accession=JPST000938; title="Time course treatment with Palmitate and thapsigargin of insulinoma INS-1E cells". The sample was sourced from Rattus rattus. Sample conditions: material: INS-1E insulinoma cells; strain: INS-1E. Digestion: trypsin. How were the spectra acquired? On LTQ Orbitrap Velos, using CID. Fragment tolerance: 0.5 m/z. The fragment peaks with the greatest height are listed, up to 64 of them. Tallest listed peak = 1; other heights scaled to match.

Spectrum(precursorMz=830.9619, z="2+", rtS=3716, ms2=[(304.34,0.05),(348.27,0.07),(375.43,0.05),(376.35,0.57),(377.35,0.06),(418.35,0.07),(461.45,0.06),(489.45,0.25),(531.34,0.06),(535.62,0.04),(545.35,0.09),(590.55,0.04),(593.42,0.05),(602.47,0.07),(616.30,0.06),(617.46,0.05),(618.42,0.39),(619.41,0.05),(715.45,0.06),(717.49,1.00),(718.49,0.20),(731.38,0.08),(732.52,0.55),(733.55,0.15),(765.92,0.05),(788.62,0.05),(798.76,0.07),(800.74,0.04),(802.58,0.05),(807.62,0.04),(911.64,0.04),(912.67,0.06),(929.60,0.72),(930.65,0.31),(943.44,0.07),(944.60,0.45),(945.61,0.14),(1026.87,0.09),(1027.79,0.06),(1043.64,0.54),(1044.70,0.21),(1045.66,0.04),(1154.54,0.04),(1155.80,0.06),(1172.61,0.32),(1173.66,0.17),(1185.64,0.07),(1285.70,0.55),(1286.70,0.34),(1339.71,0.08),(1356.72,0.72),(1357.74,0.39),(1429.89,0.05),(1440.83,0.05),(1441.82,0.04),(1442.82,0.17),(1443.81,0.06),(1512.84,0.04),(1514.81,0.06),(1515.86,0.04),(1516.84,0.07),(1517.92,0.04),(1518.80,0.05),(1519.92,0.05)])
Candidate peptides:
1. [+304.2054]-ALENPDTASLLGR, almost certain
Modified residues: an iTRAQ 8-plex tag on the N-terminus
Chemical formula: C64[13C]7H121N20[15N]O24
Calculated mass: 1659.9099 Da
Matched intensity: 71%
Cleavages seen: 8 of 12
Source protein: Tyrosine-protein phosphatase non-receptor type 23 (Ptpn23, O88902)
Observed mass: 1659.909 Da
Interpreted peaks: 545.35 = y5; 717.49 = y7; 929.60 = y9; 1043.64 = y10; 1172.61 = y11; 1285.70 = y12; 376.35 = b1; 489.45 = b2; 618.42 = b3; 732.52 = b4; 944.60 = b6; 1045.66 = b7; 1429.89 = b11; 911.64 = y9-H2O; 715.45 = b4-NH3; 1185.64 = b9-H2O; 348.27 = a1; 461.45 = a2; 590.55 = a3; 377.35 = b1 iso1; 619.41 = b3 iso1; 718.49 = y7 iso1; 733.55 = b4 iso1; 930.65 = y9 iso1; 945.61 = b6 iso1; 1044.70 = y10 iso1; 1173.66 = y11 iso1; 1286.70 = y12 iso1